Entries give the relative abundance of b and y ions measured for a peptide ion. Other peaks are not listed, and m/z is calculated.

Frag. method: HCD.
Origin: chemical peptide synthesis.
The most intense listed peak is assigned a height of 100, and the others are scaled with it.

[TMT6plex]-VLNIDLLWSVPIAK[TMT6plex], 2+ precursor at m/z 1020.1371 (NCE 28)
329.2386 25 b1
376.2757 33 y1
442.3227 17 b2
447.3128 25 y2
556.3656 17 b3
657.4497 100 y4
669.4497 17 b4
756.5181 17 y5
784.4766 33 b5
843.5501 25 y6
897.5607 25 b6
1010.6448 50 b7
1029.6294 33 y7
1142.7135 8 y8
1196.7241 8 b8
1255.7976 8 y9

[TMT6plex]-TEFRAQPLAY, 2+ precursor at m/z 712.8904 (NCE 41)
182.0812 56 y1
253.1183 21 y2
331.2179 30 b1
366.2024 3 y3
409.7296 16 y7++
417.7372 11 b5++
460.2605 100 b2
463.2551 20 y4
481.7665 37 b6++
530.2928 51 b7++
586.8349 31 b8++
607.3289 54 b3
622.3535 7 b9++
763.4300 11 b4
818.4519 30 y7
834.4671 44 b5
962.5257 17 b6
965.5203 50 y8
1059.5785 11 b7
1094.5629 14 y9

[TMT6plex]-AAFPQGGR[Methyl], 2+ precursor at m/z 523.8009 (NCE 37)
189.1346 90 y1
246.1561 4 y2
301.2073 35 b1
303.1775 4 y3
338.1823 2 y6++
372.2444 48 b2
519.3129 100 b3
528.2889 37 y5
616.3656 3 b4
675.3573 18 y6
744.4242 16 b5
746.3944 32 y7
801.4457 9 b6
858.4671 16 b7

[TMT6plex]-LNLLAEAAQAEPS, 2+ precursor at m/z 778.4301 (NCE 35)
106.0499 4 y1
203.1026 100 y2
343.2543 6 b1
457.2972 8 b2
570.3813 26 b3
683.4653 47 b4
754.5024 37 b5
883.5450 43 b6
954.5822 30 b7
1025.6193 23 b8
1153.6779 10 b9
1224.7150 7 b10
1353.7576 5 b11

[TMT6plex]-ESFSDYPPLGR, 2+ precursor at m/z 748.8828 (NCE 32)
175.1190 11 y1
232.1404 2 y2
359.2128 11 b1
442.2773 4 y4
446.2448 7 b2
539.3300 19 y5
593.3132 5 b3
680.3453 4 b4
702.3933 95 y6
795.3722 100 b5
817.4203 3 y7
904.4523 6 y8
958.4355 37 b6
1051.5208 5 y9
1055.4883 3 b7
1138.5527 14 y10
1265.6251 2 b9
1322.6466 7 b10

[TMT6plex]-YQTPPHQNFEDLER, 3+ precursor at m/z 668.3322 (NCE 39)
175.1190 29 y1
393.2336 20 b1
417.2456 37 y3
477.2558 7 b6++
521.2921 50 b2
532.2725 12 y4
541.2850 6 b7++
598.3065 4 b8++
622.3398 100 b3
642.8020 2 y10++
661.3151 7 y5
671.8407 1 b9++
691.3284 5 y11++
719.3926 1 b4
793.8755 2 b11++
808.3835 10 y6
922.4265 17 y7
953.5042 4 b6
1050.4851 13 y8
1187.5439 7 y9
1284.5967 5 y10
1381.6495 2 y11

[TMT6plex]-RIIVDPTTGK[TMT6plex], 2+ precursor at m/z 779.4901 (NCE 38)
376.2757 7 y1
386.2713 11 b1
413.7710 2 b5++
433.2972 8 y2
499.3554 3 b2
534.3448 6 y3
612.4395 3 b3
635.3926 3 y4
711.5079 5 b4
732.4453 85 y5
826.5348 100 b5
847.4723 4 y6
946.5406 2 y7
1059.6248 2 y8
1172.7089 2 y9

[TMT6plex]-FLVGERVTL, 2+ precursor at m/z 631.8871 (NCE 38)
132.1019 7 y1
233.1496 41 y2
377.2386 81 b1
466.2818 100 b6++
488.3191 33 y4
490.3227 70 b2
515.8160 15 b7++
566.3398 30 b8++
589.3911 74 b3
617.3617 4 y5
646.4125 33 b4
674.3832 30 y6
773.4516 41 y7
775.4551 33 b5
886.5356 52 y8

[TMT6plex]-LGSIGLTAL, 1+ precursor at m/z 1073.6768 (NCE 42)
343.2543 40 b1
400.2757 53 b2
487.3078 100 b3
600.3918 24 b4
657.4133 57 b5
770.4974 12 b6
871.5450 4 b7

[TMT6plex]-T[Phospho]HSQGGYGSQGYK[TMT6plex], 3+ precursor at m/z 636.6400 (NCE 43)
270.1732 2 y2++
274.6252 11 b2++
318.1412 8 b3++
376.2757 100 y1
382.1705 9 b4++
410.6812 22 b5++
411.1842 19 b1
439.1920 22 b6++
520.7236 2 b7++
539.3391 35 y2
548.2431 8 b2
549.2344 3 b8++
596.3605 94 y3
635.2751 3 b3
724.4191 10 y4
811.4511 9 y5
820.3552 3 b5
868.4726 15 y6
877.3766 5 b6

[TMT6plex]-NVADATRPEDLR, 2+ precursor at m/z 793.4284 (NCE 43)
175.1190 34 y1
288.2030 100 y2
344.2131 37 b1
403.2299 6 y3
443.2816 13 b2
479.2694 5 b7++
514.3187 8 b3
629.3456 36 b4
649.8306 5 b10++
700.3827 11 b5
801.4304 7 b6
957.5112 3 y8
1183.6268 4 b9
1298.6538 8 b10

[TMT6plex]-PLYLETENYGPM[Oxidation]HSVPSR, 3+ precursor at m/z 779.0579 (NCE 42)
175.1190 33 y1
262.1510 5 y2
327.2230 3 b1
341.6852 15 y6++
359.2037 53 y3
415.2029 2 y7++
440.3070 67 b2
458.2722 18 y4
492.2400 3 y9++
545.3042 51 y5
603.3704 100 b3
682.3631 33 y6
716.4544 54 b4
845.4970 46 b5
946.5447 15 b6
1075.5873 12 b7
1189.6302 10 b8
1352.6936 2 b9
1409.7150 2 b10

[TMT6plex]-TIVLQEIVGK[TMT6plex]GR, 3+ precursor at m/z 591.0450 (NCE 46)
175.1190 23 y1
232.1404 5 y2
323.7135 5 y4++
331.2179 50 b1
373.2477 3 y5++
429.7898 12 y6++
444.3019 76 b2
494.3111 3 y7++
543.3704 100 b3
558.3403 3 y8++
589.3983 9 y3
614.8824 7 y9++
646.4198 15 y4
656.4544 47 b4
664.4166 7 y10++
720.9586 3 y11++
745.4882 19 y5
784.5130 25 b5
858.5723 16 y6
913.5556 25 b6
987.6149 16 y7
1026.6396 4 b7
1115.6735 15 y8
1228.7574 19 y9
1327.8259 7 y10

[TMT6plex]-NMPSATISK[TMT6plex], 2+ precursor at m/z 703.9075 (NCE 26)
344.2131 36 b1
376.2757 11 y1
463.3078 21 y2
466.7843 2 y7++
475.2536 89 b2
532.3046 5 y8++
572.3064 3 b3
576.3918 8 y3
659.3384 8 b4
677.4395 11 y4
730.3755 9 b5
748.4766 6 y5
831.4232 7 b6
835.5087 6 y6
932.5614 100 y7
944.5073 11 b7
1031.5393 6 b8
1063.6019 19 y8